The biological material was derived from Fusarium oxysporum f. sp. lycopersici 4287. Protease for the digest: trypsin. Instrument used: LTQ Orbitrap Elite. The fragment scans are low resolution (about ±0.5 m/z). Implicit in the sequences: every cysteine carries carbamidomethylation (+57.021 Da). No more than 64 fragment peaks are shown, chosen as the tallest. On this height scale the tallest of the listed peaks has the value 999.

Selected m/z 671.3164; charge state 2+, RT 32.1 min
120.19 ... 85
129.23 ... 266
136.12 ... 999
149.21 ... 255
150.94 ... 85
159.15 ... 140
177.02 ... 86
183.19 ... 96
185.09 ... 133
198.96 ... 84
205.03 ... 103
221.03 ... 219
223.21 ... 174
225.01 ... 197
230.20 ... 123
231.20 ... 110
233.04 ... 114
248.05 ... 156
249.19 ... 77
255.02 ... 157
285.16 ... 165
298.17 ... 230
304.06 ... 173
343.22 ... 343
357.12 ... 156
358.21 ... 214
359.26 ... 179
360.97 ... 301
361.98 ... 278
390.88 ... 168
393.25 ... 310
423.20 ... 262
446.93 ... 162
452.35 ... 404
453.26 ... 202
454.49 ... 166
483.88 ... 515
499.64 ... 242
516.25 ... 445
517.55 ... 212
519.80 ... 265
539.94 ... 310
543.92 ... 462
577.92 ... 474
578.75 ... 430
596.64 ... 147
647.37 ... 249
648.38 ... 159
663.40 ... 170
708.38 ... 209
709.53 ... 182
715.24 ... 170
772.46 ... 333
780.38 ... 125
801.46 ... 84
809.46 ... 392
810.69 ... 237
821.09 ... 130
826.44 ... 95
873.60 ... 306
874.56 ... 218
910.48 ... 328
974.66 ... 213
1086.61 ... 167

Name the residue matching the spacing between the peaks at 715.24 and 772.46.
The interval measures 57.22 and matches glycine (G), residue mass 57.02.

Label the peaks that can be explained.
136.12 [imm Y], 177.02 [a2], 205.03 [b2], 358.21 [y6(2+)], 516.25 [y4], 715.24 [y6], 772.46 [y7], 826.44 [b8], 873.60 [y8], 874.56 [y8+i], 974.66 [y9]

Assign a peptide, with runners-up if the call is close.
  FGYTTGAQPM[Oxidation]PR (prob. 0.99)

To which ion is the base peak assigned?
The annotation at m/z 136.12 is imm Y, which stands for the immonium ion of tyrosine.

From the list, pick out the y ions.
y4, y6, y7, y8 and y9.